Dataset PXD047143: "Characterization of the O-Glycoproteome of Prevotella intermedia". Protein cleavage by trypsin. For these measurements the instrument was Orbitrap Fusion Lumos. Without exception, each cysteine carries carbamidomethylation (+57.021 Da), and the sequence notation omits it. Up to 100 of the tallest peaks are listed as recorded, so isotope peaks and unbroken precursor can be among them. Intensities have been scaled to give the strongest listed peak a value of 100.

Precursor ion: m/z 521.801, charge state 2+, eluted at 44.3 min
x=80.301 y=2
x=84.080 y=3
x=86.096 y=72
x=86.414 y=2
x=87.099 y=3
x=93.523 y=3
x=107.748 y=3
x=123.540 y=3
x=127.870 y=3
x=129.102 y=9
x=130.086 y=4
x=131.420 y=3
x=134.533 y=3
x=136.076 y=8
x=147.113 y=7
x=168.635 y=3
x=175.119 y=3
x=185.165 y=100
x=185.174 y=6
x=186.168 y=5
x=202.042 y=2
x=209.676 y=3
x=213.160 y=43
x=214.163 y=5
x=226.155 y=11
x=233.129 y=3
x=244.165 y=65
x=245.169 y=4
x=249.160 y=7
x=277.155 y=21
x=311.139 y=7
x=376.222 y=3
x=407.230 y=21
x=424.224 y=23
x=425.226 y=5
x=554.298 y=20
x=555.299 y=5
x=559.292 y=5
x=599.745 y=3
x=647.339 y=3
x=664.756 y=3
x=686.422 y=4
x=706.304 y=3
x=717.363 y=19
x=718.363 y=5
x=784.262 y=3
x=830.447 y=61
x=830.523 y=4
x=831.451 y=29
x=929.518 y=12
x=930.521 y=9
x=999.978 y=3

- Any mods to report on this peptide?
  No, nothing to report.

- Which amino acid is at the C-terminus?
  K, lysine.

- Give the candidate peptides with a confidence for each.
  IVLYFYPK [near certain]

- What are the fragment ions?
  147.113 y1, 244.165 y2, 407.230 y3, 554.298 y4, 717.363 y5, 830.447 y6, 929.518 y7, 213.160 b2, 129.102 y1-H2O, 130.086 y1-NH3, 226.155 y2-H2O, 185.165 a2, 249.160 int. LY-CO, 277.155 int. LY, 311.139 int. YF, 376.222 int. VLY, 424.224 int. LYF, 84.080 immonium K-NH3, 86.096 immonium L/I, 136.076 immonium Y, 87.099 immonium L/I M+1, 186.168 a2 M+1, 214.163 b2 M+1, 245.169 y2 M+1, 425.226 int. LYF M+1, 555.299 y4 M+1, 718.363 y5 M+1, 831.451 y6 M+1, 930.521 y7 M+1

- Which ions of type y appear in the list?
  y1, y2, y3, y4, y5, y6 and y7.

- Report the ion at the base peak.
  At m/z 185.165: a2, corresponding to the first 2 residues (IV), charge 1+, minus CO.

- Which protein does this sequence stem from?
  thioredoxin-dependent peroxiredoxin (CTI16_01080, A0A0H5B2L5), residues 30 to 37; the same sequence is also encoded elsewhere (other genes: 1).

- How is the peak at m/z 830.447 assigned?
  The m/z 830.447 peak is y6, meaning the last 6 residues (LYFYPK), charge 1+.